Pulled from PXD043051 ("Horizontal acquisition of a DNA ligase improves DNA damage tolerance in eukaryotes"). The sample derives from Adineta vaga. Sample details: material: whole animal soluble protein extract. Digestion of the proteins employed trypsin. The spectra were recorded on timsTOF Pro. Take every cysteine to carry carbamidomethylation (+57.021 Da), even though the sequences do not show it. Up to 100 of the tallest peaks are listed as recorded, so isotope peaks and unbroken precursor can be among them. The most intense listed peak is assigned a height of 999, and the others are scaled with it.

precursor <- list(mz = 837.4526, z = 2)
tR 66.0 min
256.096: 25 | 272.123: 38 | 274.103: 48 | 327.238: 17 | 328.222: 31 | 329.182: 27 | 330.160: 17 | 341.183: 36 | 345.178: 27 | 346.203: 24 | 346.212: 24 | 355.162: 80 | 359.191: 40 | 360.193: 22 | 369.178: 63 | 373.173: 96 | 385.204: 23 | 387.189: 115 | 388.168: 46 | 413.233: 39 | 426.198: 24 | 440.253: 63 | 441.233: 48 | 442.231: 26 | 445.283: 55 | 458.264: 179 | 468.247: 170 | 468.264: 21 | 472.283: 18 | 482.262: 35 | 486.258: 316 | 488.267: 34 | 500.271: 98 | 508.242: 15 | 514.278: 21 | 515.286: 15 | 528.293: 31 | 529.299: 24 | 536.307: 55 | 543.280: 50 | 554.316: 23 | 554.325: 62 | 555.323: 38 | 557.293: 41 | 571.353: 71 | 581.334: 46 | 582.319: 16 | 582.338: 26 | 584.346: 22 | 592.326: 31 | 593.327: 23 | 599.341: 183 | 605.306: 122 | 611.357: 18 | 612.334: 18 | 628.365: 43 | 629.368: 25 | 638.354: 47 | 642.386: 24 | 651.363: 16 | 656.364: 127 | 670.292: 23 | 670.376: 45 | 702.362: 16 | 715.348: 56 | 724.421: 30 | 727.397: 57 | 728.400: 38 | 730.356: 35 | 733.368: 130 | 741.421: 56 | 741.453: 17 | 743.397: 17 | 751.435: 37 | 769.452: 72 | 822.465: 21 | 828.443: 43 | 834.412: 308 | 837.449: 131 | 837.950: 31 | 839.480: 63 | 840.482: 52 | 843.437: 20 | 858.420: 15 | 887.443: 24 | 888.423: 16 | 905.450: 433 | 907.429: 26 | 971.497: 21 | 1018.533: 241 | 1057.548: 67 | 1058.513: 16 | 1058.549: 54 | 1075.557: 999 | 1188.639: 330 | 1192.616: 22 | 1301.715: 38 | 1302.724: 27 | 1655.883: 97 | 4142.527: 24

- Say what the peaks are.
  346.212 -> y3 +QAK, 445.283 -> y4 +V, 605.306 -> y5 +C, 733.368 -> y6 +Q, 834.412 -> y7 +T, 905.450 -> y8 +A, 1018.533 -> y9 +L, 1075.557 -> y10 +G, 1188.639 -> y11 +I, 1301.715 -> y12 +L, 651.363 -> y12++, 272.123 -> b3 +VGD, 373.173 -> b4 +T, 486.258 -> b5 +L, 599.341 -> b6 +I, 656.364 -> b7 +G, 769.452 -> b8 +L, 329.182 -> y3-NH3, 887.443 -> y8-H2O, 888.423 -> y8-NH3, 1057.548 -> y10-H2O, 1058.513 -> y10-NH3, 355.162 -> b4-H2O, 468.247 -> b5-H2O, 581.334 -> b6-H2O, 638.354 -> b7-H2O, 751.435 -> b8-H2O, 822.465 -> b9-H2O, 345.178 -> a4, 458.264 -> a5, 628.365 -> a7, 741.453 -> a8, 828.443 -> prec-H2O++, 837.449 -> prec++, 274.103 -> GDT internal, 328.222 -> TLI internal, 387.189 -> GDTL internal, 388.168 -> QCV internal, 582.338 -> b6-H2O isotope, 629.368 -> a7 isotope, 837.950 -> prec++ isotope, 1058.549 -> y10-H2O isotope, 1302.724 -> y12 isotope

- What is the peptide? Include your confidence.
  VGDTLIGLATQCVQAK
How sure: very strong
Not ruled out: none

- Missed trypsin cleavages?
  The peptide contains none.

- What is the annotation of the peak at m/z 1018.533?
  mz=1018.533; ion=y9; description=the last 9 residues (LATQCVQAK), charge 1+

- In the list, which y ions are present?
  y3, y4, y5, y6, y7, y8, y9, y10, y11 and y12.

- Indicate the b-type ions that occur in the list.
  b3, b4, b5, b6, b7 and b8.